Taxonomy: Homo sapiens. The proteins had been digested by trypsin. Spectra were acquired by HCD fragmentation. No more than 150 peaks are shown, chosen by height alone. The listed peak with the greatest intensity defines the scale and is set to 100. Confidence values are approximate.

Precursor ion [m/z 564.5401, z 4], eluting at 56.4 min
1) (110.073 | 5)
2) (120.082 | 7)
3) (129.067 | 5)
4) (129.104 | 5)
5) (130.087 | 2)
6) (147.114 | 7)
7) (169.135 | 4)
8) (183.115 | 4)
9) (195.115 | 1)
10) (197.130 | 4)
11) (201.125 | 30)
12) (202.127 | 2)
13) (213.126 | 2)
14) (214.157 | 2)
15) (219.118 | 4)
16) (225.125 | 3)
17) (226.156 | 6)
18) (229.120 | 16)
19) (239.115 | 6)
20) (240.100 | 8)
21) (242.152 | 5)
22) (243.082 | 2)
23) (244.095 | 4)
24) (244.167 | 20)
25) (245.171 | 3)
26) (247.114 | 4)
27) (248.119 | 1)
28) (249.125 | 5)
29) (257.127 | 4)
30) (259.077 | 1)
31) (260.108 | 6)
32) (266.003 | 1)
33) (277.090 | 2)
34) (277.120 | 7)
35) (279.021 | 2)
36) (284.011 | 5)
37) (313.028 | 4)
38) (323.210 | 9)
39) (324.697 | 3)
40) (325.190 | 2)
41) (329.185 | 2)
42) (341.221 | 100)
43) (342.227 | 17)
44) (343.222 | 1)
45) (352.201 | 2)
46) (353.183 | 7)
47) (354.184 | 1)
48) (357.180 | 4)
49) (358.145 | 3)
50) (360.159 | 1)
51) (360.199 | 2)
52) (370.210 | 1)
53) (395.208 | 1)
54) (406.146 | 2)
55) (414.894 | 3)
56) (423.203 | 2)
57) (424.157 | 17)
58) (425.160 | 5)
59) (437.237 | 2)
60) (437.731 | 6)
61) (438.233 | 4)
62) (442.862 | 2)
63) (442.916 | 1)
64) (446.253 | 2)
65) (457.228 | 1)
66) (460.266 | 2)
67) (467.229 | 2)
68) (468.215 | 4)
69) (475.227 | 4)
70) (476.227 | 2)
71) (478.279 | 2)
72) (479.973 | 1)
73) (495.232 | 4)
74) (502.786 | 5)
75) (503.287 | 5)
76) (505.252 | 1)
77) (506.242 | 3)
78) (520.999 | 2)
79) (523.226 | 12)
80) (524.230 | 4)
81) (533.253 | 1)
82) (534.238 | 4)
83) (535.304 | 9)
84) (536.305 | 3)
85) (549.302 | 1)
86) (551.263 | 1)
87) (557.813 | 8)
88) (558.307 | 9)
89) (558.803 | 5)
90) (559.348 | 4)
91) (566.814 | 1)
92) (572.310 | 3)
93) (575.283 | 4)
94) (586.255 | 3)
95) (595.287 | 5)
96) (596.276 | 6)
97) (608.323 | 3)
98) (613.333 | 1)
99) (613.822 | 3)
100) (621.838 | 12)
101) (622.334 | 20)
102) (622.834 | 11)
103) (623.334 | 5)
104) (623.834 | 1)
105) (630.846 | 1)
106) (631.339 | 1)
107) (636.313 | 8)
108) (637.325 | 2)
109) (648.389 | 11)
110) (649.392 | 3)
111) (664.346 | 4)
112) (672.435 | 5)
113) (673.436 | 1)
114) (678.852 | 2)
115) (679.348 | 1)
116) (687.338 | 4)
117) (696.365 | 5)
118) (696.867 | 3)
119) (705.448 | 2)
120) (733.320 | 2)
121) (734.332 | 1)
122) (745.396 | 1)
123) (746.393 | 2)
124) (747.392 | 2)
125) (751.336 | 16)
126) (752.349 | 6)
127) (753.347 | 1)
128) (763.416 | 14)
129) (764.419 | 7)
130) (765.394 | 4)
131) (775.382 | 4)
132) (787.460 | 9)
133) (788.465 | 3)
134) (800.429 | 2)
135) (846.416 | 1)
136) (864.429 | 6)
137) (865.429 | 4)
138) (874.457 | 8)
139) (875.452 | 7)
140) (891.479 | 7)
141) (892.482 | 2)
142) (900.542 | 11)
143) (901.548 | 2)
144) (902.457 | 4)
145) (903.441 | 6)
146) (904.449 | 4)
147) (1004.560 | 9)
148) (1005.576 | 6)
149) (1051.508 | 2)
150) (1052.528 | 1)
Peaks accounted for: 147.114 y1 +K | 244.167 y2 +P | 341.221 y3 +P | 478.279 y4 +H | 535.304 y5 +G | 648.389 y6 +L | 324.697 y6^2 | 763.416 y7 +D | 891.479 y8 +Q | 1004.560 y9 +L | 502.786 y9^2 | 566.814 y10^2 +Q | 630.846 y11^2 +Q | 696.365 y12^2 +M | 277.120 b2 +FE | 424.157 b3 +M[Oxidation] | 523.226 b4 +V | 636.313 b5 +L | 751.336 b6 +D | 864.429 b7 +L | 129.104 y1-H2O | 130.087 y1-NH3 | 226.156 y2-H2O | 323.210 y3-H2O | 746.393 y7-NH3 | 874.457 y8-NH3 | 437.237 y8-H2O^2 | 437.731 y8-NH3^2 | 557.813 y10-H2O^2 | 621.838 y11-H2O^2 | 622.334 y11-NH3^2 | 360.159 b3-CH4SO | 406.146 b3-H2O | 572.310 b5-CH4SO | 687.338 b6-CH4SO | 800.429 b7-CH4SO | 846.416 b7-H2O | 249.125 a2 | 495.232 a4 | 195.115 int. PP | 201.125 int. LD-CO | 214.157 int. QL-CO | 219.118 int. M[Oxidation]V-CO | 229.120 int. LD | 242.152 int. QL | 244.095 int. QD | 247.114 int. M[Oxidation]V | 257.127 int. QQ | 259.077 int. EM[Oxidation]-H2O | 260.108 int. MQ | 277.090 int. EM[Oxidation] | 357.180 int. LQD | 360.199 int. M[Oxidation]VL | 370.210 int. QQL | 423.203 int. DLGH | 475.227 int. M[Oxidation]VLD | 110.073 Imm-H | 120.082 Imm-F | 202.127 int. LD-CO+i | 245.171 y2+i | 248.119 int. M[Oxidation]V+i | 342.227 y3+i | 425.160 b3+i | 438.233 y8-NH3^2+i | 476.227 int. M[Oxidation]VLD+i | 503.287 y9^2+i | 524.230 b4+i | 536.305 y5+i | 622.834 y11-NH3^2+i | 623.334 y11-NH3^2+2i | 623.834 y11-NH3^2+3i | 649.392 y6+i | 696.867 y12^2+i | 747.392 y7-NH3+i | 764.419 y7+i | 865.429 b7+i | 892.482 y8+i
First choice: FEM[Oxidation]VLDLMQQLQDLGHPPK (prob. 0.99)
Modifications: oxidation on M3; Share of listed intensity explained: 70%; Cleavages seen: 17 of 18; Residues the ladder does not order: F1-E2